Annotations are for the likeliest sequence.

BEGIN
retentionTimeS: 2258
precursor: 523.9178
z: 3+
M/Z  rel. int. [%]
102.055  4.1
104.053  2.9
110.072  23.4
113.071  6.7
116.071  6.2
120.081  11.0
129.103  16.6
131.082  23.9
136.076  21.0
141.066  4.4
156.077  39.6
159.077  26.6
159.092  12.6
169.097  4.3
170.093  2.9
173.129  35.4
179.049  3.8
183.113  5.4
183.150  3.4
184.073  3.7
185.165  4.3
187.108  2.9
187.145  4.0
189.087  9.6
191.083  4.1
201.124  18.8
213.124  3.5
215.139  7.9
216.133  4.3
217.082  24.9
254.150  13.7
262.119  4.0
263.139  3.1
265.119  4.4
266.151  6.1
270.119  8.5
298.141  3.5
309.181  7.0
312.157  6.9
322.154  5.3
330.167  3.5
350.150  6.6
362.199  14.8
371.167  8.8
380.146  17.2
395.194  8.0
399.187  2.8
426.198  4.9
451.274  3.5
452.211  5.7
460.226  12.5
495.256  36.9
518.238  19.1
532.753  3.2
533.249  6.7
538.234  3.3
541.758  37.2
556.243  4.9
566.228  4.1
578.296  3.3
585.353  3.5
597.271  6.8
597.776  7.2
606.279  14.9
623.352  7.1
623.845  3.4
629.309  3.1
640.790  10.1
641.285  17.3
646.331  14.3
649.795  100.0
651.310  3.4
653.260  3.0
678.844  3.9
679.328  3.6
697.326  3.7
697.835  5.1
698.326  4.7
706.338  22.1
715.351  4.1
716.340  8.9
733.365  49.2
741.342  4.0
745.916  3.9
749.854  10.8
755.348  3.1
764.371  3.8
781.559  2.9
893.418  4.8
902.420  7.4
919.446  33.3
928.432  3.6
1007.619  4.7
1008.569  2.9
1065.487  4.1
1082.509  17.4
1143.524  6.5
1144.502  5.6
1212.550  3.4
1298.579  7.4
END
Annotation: y1 at 156.077; y2 at 270.119; y3 at 371.167; y4 at 518.238; y5 at 646.331; y6 at 733.365; y7 at 919.446; y7++ at 460.226; y8 at 1082.509; y8++ at 541.758; y9++ at 606.279; y10 at 1298.579; y10++ at 649.795; y11++ at 706.338; y12++ at 749.854; b2 at 159.077; y5-NH3 at 629.309; y6-H2O at 715.351; y6-NH3 at 716.340; y7-NH3 at 902.420; y8-NH3 at 1065.487; y8-H2O++ at 532.753; y8-NH3++ at 533.249; y9-H2O++ at 597.271; y10-H2O++ at 640.790; y10-NH3++ at 641.285; y11-H2O++ at 697.326; y12-NH3++ at 741.342; b2-H2O at 141.066; b3-H2O at 254.150; a2 at 131.082; internal-SI-CO at 173.129; internal-SI-H2O at 183.113; internal-SE-CO at 189.087; internal-SI at 201.124; internal-SK at 216.133; internal-SE at 217.082; internal-ISE-H2O at 312.157; internal-YW-CO at 322.154; internal-ISE at 330.167; internal-YW at 350.150; internal-SEY at 380.146; internal-SEYW at 566.228; imm(E) at 102.055; imm(H) at 110.072; imm(F) at 120.081; imm(Y) at 136.076; imm(W) at 159.092; y9-H2O++ 13C at 597.776
Potential peptides:
  ASISEYWSKFTNH [very high, 99%]
PTMs: none; Molecular formula: C72H100N18O22; Error: +3.6 ppm; Cleavages seen: 12 of 12; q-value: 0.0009; Organism: Diaphorina citri; Neutral mass: 1568.732 Da

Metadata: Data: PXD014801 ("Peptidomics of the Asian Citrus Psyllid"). Source species: Diaphorina citri. Keep in mind that nobody digested this sample with a protease before measuring it. Run on Orbitrap Fusion Lumos.